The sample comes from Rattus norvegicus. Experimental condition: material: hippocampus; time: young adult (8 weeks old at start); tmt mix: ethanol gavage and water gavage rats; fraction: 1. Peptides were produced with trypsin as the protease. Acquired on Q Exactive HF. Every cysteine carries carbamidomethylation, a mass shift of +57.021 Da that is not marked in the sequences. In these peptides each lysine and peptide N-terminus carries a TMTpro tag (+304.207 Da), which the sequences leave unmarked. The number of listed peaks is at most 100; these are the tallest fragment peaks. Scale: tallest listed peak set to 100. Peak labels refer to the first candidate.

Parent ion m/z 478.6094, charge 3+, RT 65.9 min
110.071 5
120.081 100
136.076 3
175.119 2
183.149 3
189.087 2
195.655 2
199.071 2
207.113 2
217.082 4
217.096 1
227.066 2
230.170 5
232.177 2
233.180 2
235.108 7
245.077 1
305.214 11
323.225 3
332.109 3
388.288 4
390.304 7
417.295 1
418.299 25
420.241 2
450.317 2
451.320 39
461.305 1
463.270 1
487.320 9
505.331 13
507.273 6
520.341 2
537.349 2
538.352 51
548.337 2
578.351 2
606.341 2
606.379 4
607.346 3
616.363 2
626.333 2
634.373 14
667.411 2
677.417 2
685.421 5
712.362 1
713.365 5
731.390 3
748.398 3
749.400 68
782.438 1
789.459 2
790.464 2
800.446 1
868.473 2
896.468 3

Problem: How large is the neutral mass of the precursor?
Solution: 1432.806 Da, from (m/z − 1.00728) × 3.

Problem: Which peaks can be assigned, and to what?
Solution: {"immonium F": 120.081, "internal-SE-CO": 189.087, "internal-SE-H2O": 199.071, "internal-FS-CO": 207.113, "internal-SE": 217.082, "internal-FS-H2O": 217.096, "internal-ED-H2O": 227.066, "internal-FS": 235.108, "internal-ED": 245.077, "whole tag": 305.214, "internal-SED": 332.109, "a1": 390.304, "b1": 418.299, "y1": 451.320, "b2-H2O": 487.320, "b2": 505.331, "y2-H2O": 520.341, "y2": 538.352, "a3": 606.379, "b3-H2O": 616.363, "b3": 634.373, "y3-H2O": 667.411, "y3": 685.421, "b4-H2O": 731.390, "b4": 749.400, "y4-H2O": 782.438, "y4": 800.446, "a5": 868.473, "b5": 896.468}

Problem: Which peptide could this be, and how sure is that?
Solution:
#1 ISEDFSK, very high, 99%

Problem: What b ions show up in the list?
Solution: b1, b2, b3, b4 and b5.

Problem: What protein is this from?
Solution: SKI2 subunit of superkiller complex (Skic2, A0ABK0KVJ4), residues 938 to 944 (not unique: other genes encoding it, 1).

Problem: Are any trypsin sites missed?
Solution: No, none.

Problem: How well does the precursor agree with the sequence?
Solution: From the calculated m/z, 478.6092, an error of +0.3 ppm follows.